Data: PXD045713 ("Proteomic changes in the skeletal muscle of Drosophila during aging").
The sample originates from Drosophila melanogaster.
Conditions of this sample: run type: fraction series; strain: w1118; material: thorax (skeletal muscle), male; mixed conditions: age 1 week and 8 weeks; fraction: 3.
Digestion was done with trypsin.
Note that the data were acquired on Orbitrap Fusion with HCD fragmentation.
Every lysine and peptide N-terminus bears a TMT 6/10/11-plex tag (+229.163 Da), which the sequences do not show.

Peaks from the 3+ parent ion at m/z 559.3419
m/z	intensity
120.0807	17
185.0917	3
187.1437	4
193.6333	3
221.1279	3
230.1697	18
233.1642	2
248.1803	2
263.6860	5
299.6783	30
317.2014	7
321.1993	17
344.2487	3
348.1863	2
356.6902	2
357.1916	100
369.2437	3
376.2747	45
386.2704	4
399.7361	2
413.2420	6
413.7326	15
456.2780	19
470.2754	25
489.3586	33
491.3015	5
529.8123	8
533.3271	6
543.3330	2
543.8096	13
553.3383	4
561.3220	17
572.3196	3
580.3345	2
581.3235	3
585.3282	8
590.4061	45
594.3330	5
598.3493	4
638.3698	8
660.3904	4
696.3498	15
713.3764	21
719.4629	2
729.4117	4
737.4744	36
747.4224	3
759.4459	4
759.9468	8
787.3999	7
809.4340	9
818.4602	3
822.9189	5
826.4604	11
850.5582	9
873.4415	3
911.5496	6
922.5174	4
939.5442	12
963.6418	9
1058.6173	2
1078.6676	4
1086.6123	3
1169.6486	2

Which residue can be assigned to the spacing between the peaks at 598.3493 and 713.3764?
The gap comes to 115.0271. The residue that fits is aspartate (D), residue mass 115.0269.

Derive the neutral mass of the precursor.
A neutral mass of 1675.004 Da follows from (m/z − 1.00728) × 3.

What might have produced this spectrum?
* RPDDILFTLK (prob. 99%)

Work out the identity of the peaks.
mz,ion
120.0807,imm. F
230.1697,whole tag
299.6783,b3 2+
348.1863,b4-H2O 2+
357.1916,b4 2+
369.2437,y4 2+
376.2747,y1
386.2704,b1
413.7326,b5 2+
470.2754,b6 2+
489.3586,y2
543.8096,b7 2+
553.3383,precursor-H2O 3+
580.3345,b3-H2O
581.3235,b3-NH3
585.3282,b8-H2O 2+
590.4061,y3
594.3330,b8 2+
598.3493,b3
696.3498,b4-NH3
713.3764,b4
719.4629,y4-H2O
737.4744,y4
809.4340,b5-NH3
826.4604,b5
850.5582,y5
911.5496,a6
922.5174,b6-NH3
939.5442,b6
963.6418,y6
1058.6173,a7
1078.6676,y7
1086.6123,b7
1169.6486,b8-H2O

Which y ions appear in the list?
y1, y2, y3, y4, y5, y6 and y7.

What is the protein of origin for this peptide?
Protein bark beetle (bark, M9NDE3), residues 1022 to 1031.

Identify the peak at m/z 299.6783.
The signal at m/z 299.6783 is annotated b3 2+: the first 3 residues (RPD), charge 2+.